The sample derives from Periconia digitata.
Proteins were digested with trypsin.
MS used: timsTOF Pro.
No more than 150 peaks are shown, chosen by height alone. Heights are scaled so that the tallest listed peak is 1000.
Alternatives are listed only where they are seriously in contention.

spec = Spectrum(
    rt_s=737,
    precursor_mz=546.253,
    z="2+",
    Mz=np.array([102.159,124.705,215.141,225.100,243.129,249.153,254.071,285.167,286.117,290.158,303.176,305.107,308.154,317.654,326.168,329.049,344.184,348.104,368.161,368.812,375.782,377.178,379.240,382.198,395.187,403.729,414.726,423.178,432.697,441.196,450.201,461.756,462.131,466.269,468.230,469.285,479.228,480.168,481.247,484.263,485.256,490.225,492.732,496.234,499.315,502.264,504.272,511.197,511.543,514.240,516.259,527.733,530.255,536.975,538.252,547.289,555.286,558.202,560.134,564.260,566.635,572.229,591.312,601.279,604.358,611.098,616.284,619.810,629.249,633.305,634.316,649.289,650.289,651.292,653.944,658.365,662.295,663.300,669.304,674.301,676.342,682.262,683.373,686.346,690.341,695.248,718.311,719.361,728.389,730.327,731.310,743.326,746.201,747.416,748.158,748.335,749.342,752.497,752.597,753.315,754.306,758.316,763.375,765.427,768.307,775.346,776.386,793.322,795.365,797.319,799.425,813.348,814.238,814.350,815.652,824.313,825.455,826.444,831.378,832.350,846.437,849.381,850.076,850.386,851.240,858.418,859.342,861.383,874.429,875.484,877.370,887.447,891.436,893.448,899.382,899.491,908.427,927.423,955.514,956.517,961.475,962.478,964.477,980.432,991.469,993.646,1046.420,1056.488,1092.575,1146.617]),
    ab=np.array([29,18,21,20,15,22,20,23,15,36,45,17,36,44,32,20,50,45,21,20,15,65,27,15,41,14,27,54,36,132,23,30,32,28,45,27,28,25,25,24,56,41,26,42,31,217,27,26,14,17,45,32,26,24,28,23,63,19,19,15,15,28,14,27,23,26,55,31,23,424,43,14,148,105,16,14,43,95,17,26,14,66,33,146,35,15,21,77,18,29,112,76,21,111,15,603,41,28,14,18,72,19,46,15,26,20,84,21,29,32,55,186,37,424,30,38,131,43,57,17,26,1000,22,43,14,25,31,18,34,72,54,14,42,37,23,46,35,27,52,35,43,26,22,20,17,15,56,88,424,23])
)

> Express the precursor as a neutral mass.
In daltons, 1090.491, from (m/z − 1.00728) × 2.

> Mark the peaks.
303.176: y2 +QR
502.264: y4 +QA
633.305: y5 +M
748.335: y6 +D
849.381: y7 +T
243.129: b2 +EL
344.184: b3 +T
718.311: b6 +DMQ
285.167: y2-H2O
485.256: y4-NH3
616.284: y5-NH3
730.327: y6-H2O
731.310: y6-NH3
831.378: y7-H2O
832.350: y7-NH3
326.168: b3-H2O
441.196: b4-H2O
572.229: b5-H2O
899.382: b8-H2O
215.141: a2
749.342: y6 iso1
850.386: y7 iso1

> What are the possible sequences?
ELTDMQAQR
Confidence in the match: 99%
Also possible: n/a

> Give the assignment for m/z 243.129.
m/z: 243.129 | Ion: b2 | Description: the first 2 residues (EL), charge 1+

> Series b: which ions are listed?
b2, b3 and b6.

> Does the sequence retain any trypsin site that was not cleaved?
It has none.

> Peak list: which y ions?
y2, y4, y5, y6 and y7.